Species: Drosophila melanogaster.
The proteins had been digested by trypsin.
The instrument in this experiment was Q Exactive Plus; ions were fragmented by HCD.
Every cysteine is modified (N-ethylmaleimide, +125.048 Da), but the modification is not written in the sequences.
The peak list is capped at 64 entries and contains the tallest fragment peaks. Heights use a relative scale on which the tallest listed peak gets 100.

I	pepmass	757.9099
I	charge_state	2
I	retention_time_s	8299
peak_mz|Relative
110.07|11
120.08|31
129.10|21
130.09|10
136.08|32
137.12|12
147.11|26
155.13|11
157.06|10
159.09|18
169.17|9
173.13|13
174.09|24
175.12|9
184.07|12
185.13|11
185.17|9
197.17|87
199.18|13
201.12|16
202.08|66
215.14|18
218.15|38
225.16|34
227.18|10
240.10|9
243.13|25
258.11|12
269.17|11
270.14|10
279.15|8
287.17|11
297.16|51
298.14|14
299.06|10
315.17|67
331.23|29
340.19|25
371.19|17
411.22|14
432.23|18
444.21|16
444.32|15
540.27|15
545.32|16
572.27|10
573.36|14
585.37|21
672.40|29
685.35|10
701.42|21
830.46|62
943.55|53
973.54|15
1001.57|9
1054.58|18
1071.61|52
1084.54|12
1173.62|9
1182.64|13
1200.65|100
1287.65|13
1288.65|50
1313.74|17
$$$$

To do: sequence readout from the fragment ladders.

The precursor sits at m/z 757.9099 with charge 2+, so the neutral mass is 1513.805 Da.

Starting from water plus a proton (19.018), the y series reads from the C-terminus:
y1 147.11: +128.09 = K
y2 218.15: +71.04 = A
y3 331.23: +113.08 = L/I
y4 444.32: +113.09 = L/I
y5 573.36: +129.04 = E
y6 701.42: +128.06 = Q
y7 830.46: +129.04 = E
y8 943.55: +113.09 = L/I
y9 1071.61: +128.06 = Q
y10 1200.65: +129.04 = E
y11 1313.74: +113.09 = L/I
Between the last y ion and the whole peptide (MH+): 201.07 = a gap that may be N + S (this step gives no order)

The b ions, taken from the N-terminus, build up from a proton (1.007):
b2 202.08: +201.07 = a gap that may be N + S (this step gives no order)
b3 315.17: +113.09 = L/I
b4 444.21: +129.04 = E
b5 572.27: +128.06 = Q
b6 685.35: +113.08 = L/I

Sequence with mass gaps: {201.07}LEQLEQELLAK. Leu and Ile weigh the same, so both are written L.

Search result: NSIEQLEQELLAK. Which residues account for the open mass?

The gap of 201.07 is NS, calculated 201.075.
The whole peptide comes to 1513.799 Da, against 1513.805 measured.

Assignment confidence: 99%
Fragment assignments:
- 129.10: y1-H2O
- 130.09: y1-NH3
- 147.11: y1
- 174.09: a2
- 184.07: b2-H2O
- 185.13: internal LA
- 199.18: internal LL-CO
- 201.12: y2-NH3
- 202.08: b2
- 215.14: internal IE-CO
- 218.15: y2
- 227.18: internal LL
- 240.10: internal EQ-H2O
- 243.13: internal IE
- 258.11: internal EQ
- 287.17: a3
- 297.16: b3-H2O
- 298.14: b3-NH3
- 315.17: b3
- 331.23: y3
- 371.19: internal IEQ
- 444.21: b4
- 444.32: y4
- 572.27: b5
- 573.36: y5
- 685.35: b6
- 701.42: y6
- 830.46: y7
- 943.55: y8
- 1054.58: y9-NH3
- 1071.61: y9
- 1182.64: y10-H2O
- 1200.65: y10
- 1313.74: y11